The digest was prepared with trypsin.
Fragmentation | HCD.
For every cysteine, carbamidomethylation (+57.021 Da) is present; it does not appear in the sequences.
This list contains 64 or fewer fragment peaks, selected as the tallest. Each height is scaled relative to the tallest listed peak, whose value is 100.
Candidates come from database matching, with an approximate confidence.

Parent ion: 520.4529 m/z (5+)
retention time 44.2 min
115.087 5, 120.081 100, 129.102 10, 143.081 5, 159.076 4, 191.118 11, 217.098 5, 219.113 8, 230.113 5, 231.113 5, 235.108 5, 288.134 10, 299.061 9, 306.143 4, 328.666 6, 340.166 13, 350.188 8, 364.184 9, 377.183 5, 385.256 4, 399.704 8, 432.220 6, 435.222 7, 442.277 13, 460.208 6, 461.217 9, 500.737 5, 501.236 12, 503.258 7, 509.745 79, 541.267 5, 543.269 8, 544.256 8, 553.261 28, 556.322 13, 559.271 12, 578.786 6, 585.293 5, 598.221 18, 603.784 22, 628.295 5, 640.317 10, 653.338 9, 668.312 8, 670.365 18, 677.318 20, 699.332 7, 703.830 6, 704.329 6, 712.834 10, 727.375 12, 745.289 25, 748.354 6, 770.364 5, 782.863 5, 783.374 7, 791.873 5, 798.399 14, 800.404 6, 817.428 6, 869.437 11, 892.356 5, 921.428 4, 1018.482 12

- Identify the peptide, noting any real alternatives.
  VSKEDPAAAFSAAFTSPGSHHANGNK - high, 99%

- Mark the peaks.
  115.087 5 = internal AA-CO, 120.081 100 = imm. F, 129.102 10 = y1-H2O, 143.081 5 = internal AA, 159.076 4 = internal SA, 191.118 11 = internal AF-CO, 217.098 5 = internal FS-H2O, 219.113 8 = internal AF, 230.113 5 = internal SAA, 231.113 5 = none, 235.108 5 = internal FS, 288.134 10 = internal AFS-H2O, 299.061 9 = none, 306.143 4 = internal AFS, 328.666 6 = b6 2+, 340.166 13 = y10 3+, 350.188 8 = none, 364.184 9 = b7 2+, 377.183 5 = internal AAFS, 385.256 4 = none, 399.704 8 = b8 2+, 432.220 6 = y4, 435.222 7 = b9 2+, 442.277 13 = none, 460.208 6 = internal HHAN, 461.217 9 = y9 2+, 500.737 5 = y10-H2O 2+, 501.236 12 = y10-NH3 2+, 503.258 7 = y5, 509.745 79 = y10 2+, 541.267 5 = b5-H2O, 543.269 8 = b11-H2O 2+, 544.256 8 = y11-H2O 2+, 553.261 28 = y11 2+, 556.322 13 = none, 559.271 12 = b5, 578.786 6 = b12-H2O 2+, 585.293 5 = none, 598.221 18 = none, 603.784 22 = y12 2+, 628.295 5 = none, 640.317 10 = y6, 653.338 9 = none, 668.312 8 = y13-H2O 2+, 670.365 18 = none, 677.318 20 = y13 2+, 699.332 7 = b21 3+, 703.830 6 = y14-H2O 2+, 704.329 6 = y14-NH3 2+, 712.834 10 = y14 2+, 727.375 12 = none, 745.289 25 = none, 748.354 6 = y15 2+, 770.364 5 = none, 782.863 5 = y16-H2O 2+, 783.374 7 = none, 791.873 5 = y16 2+, 798.399 14 = b8, 800.404 6 = none, 817.428 6 = none, 869.437 11 = b9, 892.356 5 = none, 921.428 4 = y9, 1018.482 12 = y10
Probable co-eluting peptide: HNSSDGFFNNGPLR/3 at m/z 521.24, with 385.256 y3; 442.277 y4; 556.322 y5; 598.221 b6; 670.365 y6; 745.289 b7; 817.428 y7; 892.356 b8